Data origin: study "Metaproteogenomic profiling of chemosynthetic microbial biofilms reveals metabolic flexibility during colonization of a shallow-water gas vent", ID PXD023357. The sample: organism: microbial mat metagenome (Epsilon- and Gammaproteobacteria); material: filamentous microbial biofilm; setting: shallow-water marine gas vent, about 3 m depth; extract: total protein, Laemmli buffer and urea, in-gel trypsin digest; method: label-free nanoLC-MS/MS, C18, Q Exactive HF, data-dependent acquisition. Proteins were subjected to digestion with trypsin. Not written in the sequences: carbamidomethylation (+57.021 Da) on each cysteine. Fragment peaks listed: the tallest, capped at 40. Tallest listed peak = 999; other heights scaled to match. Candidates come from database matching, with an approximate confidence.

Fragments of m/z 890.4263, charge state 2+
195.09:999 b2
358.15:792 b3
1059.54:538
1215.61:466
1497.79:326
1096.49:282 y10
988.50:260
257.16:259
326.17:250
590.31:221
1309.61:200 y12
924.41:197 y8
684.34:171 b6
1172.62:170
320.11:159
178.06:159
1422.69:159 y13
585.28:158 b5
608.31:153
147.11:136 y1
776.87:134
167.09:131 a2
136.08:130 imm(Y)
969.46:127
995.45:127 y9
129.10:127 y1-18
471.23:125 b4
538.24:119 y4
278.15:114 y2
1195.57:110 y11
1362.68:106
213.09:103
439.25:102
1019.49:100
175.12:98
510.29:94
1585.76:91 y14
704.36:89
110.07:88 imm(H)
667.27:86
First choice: GHYLNVTAGTVEEMMK
Probability correct: 99%
Mass error: +2.8 ppm
Intensity explained: 52%
Neutral mass: 1778.838 Da
Residues the ladder does not order: G1-H2, G9-E12, E13-M14